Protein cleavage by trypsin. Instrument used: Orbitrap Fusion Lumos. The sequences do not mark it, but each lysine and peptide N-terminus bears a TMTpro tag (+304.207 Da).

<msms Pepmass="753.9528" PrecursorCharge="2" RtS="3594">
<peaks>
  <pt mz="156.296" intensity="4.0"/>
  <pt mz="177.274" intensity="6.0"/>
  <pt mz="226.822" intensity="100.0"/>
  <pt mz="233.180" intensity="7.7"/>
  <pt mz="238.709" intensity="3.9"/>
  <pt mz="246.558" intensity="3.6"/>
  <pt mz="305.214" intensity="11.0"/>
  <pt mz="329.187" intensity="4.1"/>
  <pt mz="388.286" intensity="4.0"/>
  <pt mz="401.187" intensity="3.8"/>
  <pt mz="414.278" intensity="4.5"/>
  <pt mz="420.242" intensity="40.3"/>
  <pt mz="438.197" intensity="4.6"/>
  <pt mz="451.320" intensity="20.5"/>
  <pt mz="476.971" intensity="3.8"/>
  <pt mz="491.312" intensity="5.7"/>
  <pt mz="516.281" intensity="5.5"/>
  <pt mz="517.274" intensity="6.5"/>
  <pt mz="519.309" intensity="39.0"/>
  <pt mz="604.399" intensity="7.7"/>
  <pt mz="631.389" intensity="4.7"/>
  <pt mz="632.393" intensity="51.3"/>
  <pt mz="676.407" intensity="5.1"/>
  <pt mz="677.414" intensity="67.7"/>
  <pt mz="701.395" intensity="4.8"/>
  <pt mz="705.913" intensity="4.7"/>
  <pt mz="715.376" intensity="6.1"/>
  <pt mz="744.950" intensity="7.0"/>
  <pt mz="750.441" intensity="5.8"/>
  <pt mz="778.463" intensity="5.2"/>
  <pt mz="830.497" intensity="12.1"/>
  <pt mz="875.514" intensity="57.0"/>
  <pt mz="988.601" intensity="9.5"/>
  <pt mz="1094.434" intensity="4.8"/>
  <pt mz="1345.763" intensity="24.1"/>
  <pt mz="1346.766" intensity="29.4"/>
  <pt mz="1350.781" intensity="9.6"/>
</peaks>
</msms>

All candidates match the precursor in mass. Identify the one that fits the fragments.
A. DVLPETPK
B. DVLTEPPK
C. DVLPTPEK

C fits best. The counts of b and y ions that match are 7 for A, 6 for B and 9 for C.

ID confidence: firm, 99%
Ion assignments:
305.21  cleaved tag
420.24  b1
451.32  y1
491.31  a2
519.31  b2
604.40  a3
632.39  b3
677.41  y3
744.95  precursor-H2O^2+
778.46  y4
830.50  b5
875.51  y5
988.60  y6